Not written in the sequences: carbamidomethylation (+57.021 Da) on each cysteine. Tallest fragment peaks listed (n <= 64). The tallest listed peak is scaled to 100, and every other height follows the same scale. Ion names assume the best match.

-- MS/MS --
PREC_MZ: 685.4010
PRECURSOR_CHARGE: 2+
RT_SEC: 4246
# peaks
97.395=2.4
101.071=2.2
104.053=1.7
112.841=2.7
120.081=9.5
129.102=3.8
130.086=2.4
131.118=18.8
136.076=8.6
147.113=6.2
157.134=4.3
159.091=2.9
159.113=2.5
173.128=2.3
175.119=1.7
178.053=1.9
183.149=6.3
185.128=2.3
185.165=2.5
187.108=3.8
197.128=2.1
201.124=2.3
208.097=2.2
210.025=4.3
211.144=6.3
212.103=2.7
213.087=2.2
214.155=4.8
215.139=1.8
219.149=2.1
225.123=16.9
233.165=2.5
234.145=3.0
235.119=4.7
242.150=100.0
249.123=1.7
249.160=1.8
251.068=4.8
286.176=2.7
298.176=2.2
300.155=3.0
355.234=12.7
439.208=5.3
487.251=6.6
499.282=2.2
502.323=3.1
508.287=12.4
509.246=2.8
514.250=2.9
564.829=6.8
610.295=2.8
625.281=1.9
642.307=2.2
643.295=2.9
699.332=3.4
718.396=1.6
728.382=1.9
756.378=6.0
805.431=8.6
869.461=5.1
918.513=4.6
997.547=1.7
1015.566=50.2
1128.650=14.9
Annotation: [(147.113, "y1"), (502.323, "y4"), (718.396, "y6"), (805.431, "y7"), (918.513, "y8"), (1015.566, "y9"), (508.287, "y9²⁺"), (1128.650, "y10"), (564.829, "y10²⁺"), (242.150, "b2"), (355.234, "b3"), (129.102, "y1-H2O"), (130.086, "y1-NH3"), (997.547, "y9-H2O"), (499.282, "y9-H2O²⁺"), (225.123, "b2-NH3"), (214.155, "a2"), (173.128, "internal LS-CO"), (183.149, "internal LP-CO"), (201.124, "internal LS"), (211.144, "internal LP"), (298.176, "internal PLS"), (514.250, "internal PLSTD"), (643.295, "internal PLSTDE"), (101.071, "Q immonium")]
Ranking:
1) LQLPLSTDELIK (prob. 99%)
PTMs: none
Calculated monoisotopic mass: 1368.7864 Da
Share of listed intensity explained: 66%
Cleavages seen: 7 of 11
Protein match: Uncharacterized protein (PLOB_00013858, A0ABN8NE66)
Location: 66-77
Organism: Porites lobata
Observed mass: 1368.787 Da

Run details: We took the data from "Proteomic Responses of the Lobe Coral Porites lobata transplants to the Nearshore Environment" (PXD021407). Biological source: Porites lobata. Conditions of this sample: material: coral fragment; extract: host S9 post-mitochondrial protein fraction, tryptic digest. The enzyme used for digestion was trypsin. Mass spectrometer: Q Exactive. Fragmentation method: HCD.